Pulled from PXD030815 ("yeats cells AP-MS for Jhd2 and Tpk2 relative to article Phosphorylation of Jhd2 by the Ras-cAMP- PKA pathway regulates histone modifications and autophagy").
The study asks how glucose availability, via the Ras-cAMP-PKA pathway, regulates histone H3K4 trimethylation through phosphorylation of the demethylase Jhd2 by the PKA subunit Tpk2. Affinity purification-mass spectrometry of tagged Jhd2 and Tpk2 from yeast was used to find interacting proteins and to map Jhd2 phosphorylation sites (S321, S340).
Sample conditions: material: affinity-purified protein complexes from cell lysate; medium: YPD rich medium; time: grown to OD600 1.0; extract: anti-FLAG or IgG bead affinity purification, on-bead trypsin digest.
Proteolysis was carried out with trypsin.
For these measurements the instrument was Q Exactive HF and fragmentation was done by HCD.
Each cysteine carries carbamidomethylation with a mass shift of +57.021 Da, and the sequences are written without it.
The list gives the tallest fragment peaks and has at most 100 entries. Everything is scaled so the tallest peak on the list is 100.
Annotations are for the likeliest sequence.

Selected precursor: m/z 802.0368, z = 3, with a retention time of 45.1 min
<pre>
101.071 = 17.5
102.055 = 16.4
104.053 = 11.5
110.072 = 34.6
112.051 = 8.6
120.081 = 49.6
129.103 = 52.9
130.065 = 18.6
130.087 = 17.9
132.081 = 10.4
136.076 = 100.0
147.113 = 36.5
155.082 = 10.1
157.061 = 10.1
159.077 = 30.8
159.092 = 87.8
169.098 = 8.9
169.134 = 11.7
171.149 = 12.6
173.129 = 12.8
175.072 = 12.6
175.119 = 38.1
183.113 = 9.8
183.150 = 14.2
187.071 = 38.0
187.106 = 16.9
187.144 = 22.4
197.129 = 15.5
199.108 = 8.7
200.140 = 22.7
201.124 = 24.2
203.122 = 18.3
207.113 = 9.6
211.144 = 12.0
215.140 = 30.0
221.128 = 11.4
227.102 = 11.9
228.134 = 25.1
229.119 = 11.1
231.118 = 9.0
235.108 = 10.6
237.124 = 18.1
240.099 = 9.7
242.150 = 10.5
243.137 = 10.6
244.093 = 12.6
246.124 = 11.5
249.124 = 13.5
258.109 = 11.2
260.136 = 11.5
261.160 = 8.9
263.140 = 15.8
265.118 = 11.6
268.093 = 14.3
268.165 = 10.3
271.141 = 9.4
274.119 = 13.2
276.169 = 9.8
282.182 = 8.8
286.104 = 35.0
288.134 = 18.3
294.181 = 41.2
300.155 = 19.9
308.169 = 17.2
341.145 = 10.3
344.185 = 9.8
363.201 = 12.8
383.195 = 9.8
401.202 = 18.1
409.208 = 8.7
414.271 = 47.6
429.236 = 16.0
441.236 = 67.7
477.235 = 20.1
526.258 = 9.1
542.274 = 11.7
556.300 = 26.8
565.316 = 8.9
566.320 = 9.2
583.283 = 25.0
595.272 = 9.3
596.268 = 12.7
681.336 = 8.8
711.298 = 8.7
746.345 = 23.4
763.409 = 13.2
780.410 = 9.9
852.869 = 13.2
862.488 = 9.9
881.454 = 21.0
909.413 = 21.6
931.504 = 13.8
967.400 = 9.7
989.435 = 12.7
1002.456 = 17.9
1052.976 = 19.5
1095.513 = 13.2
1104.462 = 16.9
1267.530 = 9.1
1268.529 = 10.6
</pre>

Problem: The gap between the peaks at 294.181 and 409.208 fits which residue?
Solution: Between the peaks lies a gap of 115.027, matching aspartate (D), for which the residue mass is 115.027.

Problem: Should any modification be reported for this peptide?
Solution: The answer is yes: deamidation on N7.

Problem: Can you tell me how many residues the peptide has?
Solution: 20 residues in total.

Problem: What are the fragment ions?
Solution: 147.113 (y1), 294.181 (y2), 409.208 (y3), 595.272 (y5), 967.400 (y8), 852.869 (y14++), 909.413 (y15++), 1002.456 (y16++), 1052.976 (y17++), 187.071 (b2), 300.155 (b3), 401.202 (b4), 129.103 (y1-H2O), 130.087 (y1-NH3), 276.169 (y2-H2O), 383.195 (b4-H2O), 159.077 (a2), 102.055 (imm E), 110.072 (imm H), 120.081 (imm F), 159.092 (imm W)

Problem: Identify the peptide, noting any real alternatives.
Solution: DAITWLN(+0.98)EHDIKNEEGEDFK [probable, 90%]

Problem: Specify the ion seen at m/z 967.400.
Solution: You are looking at y8 at m/z 967.400, which corresponds to the last 8 residues (NEEGEDFK), charge 1+.